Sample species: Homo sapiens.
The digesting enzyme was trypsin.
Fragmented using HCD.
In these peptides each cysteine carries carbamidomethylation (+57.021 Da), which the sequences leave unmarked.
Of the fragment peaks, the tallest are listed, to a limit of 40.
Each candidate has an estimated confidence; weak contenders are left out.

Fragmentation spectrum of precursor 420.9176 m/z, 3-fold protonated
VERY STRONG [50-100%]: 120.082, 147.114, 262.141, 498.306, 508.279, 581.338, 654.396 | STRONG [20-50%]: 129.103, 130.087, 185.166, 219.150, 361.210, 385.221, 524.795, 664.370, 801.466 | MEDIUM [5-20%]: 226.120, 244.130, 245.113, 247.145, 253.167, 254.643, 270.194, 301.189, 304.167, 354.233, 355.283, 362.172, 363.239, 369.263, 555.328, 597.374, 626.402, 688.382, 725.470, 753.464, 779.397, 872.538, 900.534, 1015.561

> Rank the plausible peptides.
VLRIN(deam)GVFVDK
Confidence in the match: very strong, 99%
Competing matches: none

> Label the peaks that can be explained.
imm F at 120.082, y(1)-H2O at 129.103, y(1)-NH3 at 130.087, y(1) at 147.114, a(2) at 185.166, int. VF-CO at 219.150, y(2)-H2O at 244.130, y(2)-NH3 at 245.113, int. VF at 247.145, y(4)²⁺ at 254.643, y(2) at 262.141, int. LR at 270.194, int. GVF at 304.167, y(3) at 361.210, int. FVD at 362.172, b(3) at 369.263, int. RIN(deam) at 385.221, int. LRIN(deam) at 498.306, y(4) at 508.279, y(9)²⁺ at 524.795, y(10)²⁺ at 581.338, b(5) at 597.374, a(6) at 626.402, b(6) at 654.396, y(6) at 664.370, a(7) at 725.470, b(7) at 753.464, y(7) at 779.397, a(8) at 872.538, b(8) at 900.534

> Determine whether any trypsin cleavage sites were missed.
1; cleavage was missed after R3.

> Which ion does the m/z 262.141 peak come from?
The annotation at m/z 262.141 is y(2), which stands for the last 2 residues (DK), charge 1+.

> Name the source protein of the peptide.
Na(+)/H(+) exchange regulatory cofactor NHE-RF3 (PDZK1, Q5T2W1), residues 55 to 65.

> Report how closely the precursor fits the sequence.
+5.7 ppm, based on a calculated m/z of 420.9152.